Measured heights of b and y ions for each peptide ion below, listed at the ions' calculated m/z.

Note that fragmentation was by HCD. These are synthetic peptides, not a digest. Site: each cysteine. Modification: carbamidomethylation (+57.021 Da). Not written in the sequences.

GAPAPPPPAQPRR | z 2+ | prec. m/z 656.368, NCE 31
175.119 80 y1
226.119 220 b3
297.156 110 b4
394.208 50 b5
411.241 120 y7^2
428.273 20 y3
459.767 110 y8^2
491.261 10 b6
508.293 999 y9^2
543.812 30 y10^2
592.338 390 y11^2
627.857 20 y12^2
724.421 20 y6
821.474 70 y7
918.527 140 y8
1015.580 270 y9
1086.617 30 y10
1137.616 30 b12

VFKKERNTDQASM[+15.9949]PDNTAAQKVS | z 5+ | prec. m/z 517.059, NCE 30
106.050 205 y1
205.118 72 y2
247.144 96 b2
266.658 108 y5^2
333.213 349 y3
373.537 48 b9^3
416.223 265 b10^3
439.902 144 b11^3
461.272 337 y4
468.913 144 b12^3
502.288 36 b8^2
515.762 241 y10^2
532.309 999 y5
559.801 397 b9^2
589.280 96 y11^2
603.346 277 y6
623.831 674 b10^2
626.632 72 b16^3
659.349 710 b11^2
660.314 361 b17^3
702.865 433 b12^2
704.394 84 y7
776.383 722 b13^2
818.437 48 y8
882.423 108 b15^2
939.444 72 b16^2
1030.516 48 y10

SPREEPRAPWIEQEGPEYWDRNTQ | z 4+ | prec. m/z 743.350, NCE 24
147.076 340 y1
248.124 30 y2
410.191 40 y6^2
462.238 20 b8^2
483.581 30 b12^3
491.723 40 y7^2
518.268 40 y4
526.267 30 b13^3
569.281 60 b14^3
588.288 50 b15^3
599.278 50 b5
603.804 150 b10^2
604.770 250 y9^2
620.639 50 b16^3
633.295 340 y5
660.346 400 b11^2
663.654 50 b17^3
724.868 400 b12^2
788.897 390 b13^2
819.374 350 y6
853.418 659 b14^2
870.410 50 b21^3
881.929 999 b15^2
908.425 90 b22^3
942.107 340 b23^3
982.438 190 y7
994.977 629 b17^2
1076.508 180 b18^2
1111.480 40 y8
1208.533 70 y9

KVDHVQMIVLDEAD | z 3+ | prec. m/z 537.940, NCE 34
134.045 999 y1
205.082 480 y2
334.124 10 y3
354.195 110 b6^2
419.716 440 b7^2
476.258 929 b8^2
480.257 50 b4
525.792 849 b9^2
579.325 90 b5
582.334 160 b10^2
639.847 310 b11^2
704.369 30 b12^2
707.383 80 b6
838.424 160 b7
951.508 240 b8
1050.576 170 b9
1163.661 30 b10
1278.688 30 b11

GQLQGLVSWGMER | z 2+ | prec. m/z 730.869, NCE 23
175.119 86 y1
186.087 514 b2
299.171 400 b3
304.162 57 y2
427.230 200 b4
484.251 57 b5
492.223 371 y4
581.787 171 y10^2
597.336 200 b6
638.329 571 y11^2
678.303 257 y5
696.404 314 b7
765.335 942 y6
783.436 114 b8
864.403 714 y7
969.515 86 b9
977.487 143 y8
1034.509 999 y9
1162.567 485 y10
1275.651 200 y11

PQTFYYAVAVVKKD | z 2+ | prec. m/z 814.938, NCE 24
226.119 999 b2
262.140 460 y2
327.166 450 b3
390.235 460 y3
474.235 270 b4
489.303 380 y4
588.372 170 y5
637.298 230 b5
659.409 220 y6
702.382 140 y12^2
748.419 809 b13^2
766.411 240 y13^2
800.361 140 b6
829.514 200 y8
871.398 120 b7
970.467 180 b8
992.578 380 y9
1041.504 200 b9
1140.572 210 b10
1155.641 320 y10
1239.641 140 b11
1302.709 210 y11
1367.736 90 b12
1403.757 669 y12

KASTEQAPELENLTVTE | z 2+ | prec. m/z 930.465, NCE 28
148.060 100 y1
200.139 60 b2
249.108 769 y2
287.171 20 b3
348.177 120 y3
388.219 30 b4
449.224 100 y4
471.730 20 b9^2
517.262 100 b5
528.272 100 b10^2
562.308 40 y5
592.793 250 b11^2
645.320 230 b6
649.815 430 b12^2
676.351 20 y6
706.357 549 b13^2
716.357 999 b7
756.881 400 b14^2
805.394 10 y7
806.415 80 b15^2
813.410 30 b8
856.939 140 b16^2
942.453 210 b9
1055.537 300 b10
1144.573 130 y10
1184.579 410 b11
1215.610 20 y11
1298.622 170 b12
1411.706 220 b13
1512.754 150 b14
1611.822 90 b15

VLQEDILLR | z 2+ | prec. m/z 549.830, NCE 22
175.119 60 y1
213.160 569 b2
288.203 150 y2
341.218 240 b3
401.287 190 y3
443.753 999 y7^2
470.261 70 b4
500.295 380 y8^2
514.371 80 y4
585.288 50 b5
629.398 210 y5
698.372 40 b6
758.441 509 y6
811.456 40 b7
886.499 859 y7
924.540 20 b8
999.583 60 y8

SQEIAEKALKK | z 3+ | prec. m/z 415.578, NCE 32
147.113 989 y1
216.098 729 b2
275.208 400 y2
294.216 90 y5^2
345.140 170 b3
358.737 90 y6^2
388.292 260 y3
394.255 509 y7^2
450.797 260 y8^2
459.329 649 y4
515.319 200 y9^2
587.424 500 y5
716.466 350 y6
787.504 999 y7
900.588 100 y8

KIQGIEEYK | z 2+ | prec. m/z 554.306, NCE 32
147.113 615 y1
242.186 205 b2
310.176 999 y2
370.245 154 b3
433.716 26 y7^2
439.219 179 y3
540.350 103 b5
568.261 256 y4
669.393 154 b6
681.345 128 y5
738.367 743 y6
798.436 461 b7
866.425 820 y7
961.499 179 b8
979.509 794 y8

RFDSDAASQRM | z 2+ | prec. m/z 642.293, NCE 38
150.058 60 y1
304.177 108 b2
306.159 72 y2
419.204 662 b3
567.768 180 b10^2
592.287 84 y5
621.263 999 b5
663.324 915 y6
692.300 349 b6
763.337 445 b7
850.369 301 b8
865.383 505 y8
978.428 180 b9
980.410 205 y9
1127.479 241 y10

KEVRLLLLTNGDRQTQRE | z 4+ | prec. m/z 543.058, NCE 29
148.060 91 y1
370.245 114 b6^2
409.217 114 y6^2
426.787 91 b7^2
439.888 23 y11^3
483.329 68 b8^2
495.242 68 y8^2
552.263 272 y9^2
602.787 613 y10^2
605.006 23 y15^3
638.029 431 y16^3
659.329 386 y11^2
681.043 999 y17^3
715.871 182 y12^2
739.482 23 b6
852.567 45 b7